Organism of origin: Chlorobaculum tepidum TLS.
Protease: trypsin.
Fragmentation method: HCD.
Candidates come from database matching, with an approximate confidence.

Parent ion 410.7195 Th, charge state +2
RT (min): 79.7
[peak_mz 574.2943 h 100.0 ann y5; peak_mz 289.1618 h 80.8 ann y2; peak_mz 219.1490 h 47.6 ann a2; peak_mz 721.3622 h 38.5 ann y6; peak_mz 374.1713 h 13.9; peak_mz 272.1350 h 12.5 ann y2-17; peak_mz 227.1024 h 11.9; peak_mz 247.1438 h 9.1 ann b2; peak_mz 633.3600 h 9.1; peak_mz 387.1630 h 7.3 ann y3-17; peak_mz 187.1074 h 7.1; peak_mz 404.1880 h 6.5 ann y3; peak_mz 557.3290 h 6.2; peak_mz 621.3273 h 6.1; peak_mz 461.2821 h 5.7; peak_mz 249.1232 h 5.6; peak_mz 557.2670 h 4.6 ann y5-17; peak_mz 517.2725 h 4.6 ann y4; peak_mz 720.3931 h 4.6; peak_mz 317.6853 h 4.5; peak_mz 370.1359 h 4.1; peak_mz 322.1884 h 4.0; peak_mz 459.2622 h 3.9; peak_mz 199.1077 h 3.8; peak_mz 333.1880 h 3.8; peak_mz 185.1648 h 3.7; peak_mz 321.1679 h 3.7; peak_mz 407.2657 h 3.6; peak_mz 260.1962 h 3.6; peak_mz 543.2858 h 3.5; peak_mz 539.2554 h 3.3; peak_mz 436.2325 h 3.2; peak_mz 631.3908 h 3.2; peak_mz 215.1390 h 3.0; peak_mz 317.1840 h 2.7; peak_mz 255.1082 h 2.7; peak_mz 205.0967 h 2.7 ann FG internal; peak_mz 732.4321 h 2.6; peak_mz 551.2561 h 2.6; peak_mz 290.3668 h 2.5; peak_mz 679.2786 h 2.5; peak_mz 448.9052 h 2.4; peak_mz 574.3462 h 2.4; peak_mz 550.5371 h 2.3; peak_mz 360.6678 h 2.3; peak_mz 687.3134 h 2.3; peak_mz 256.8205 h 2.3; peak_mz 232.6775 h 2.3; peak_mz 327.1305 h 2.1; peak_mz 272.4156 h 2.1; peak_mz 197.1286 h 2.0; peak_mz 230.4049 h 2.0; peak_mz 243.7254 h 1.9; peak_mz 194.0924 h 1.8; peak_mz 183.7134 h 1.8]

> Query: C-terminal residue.
R (arginine).

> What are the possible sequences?
VFGLDNR (very high)

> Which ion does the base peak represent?
The ion observed at m/z 574.2943 is y5. It represents the last 5 residues (GLDNR), charge 1+.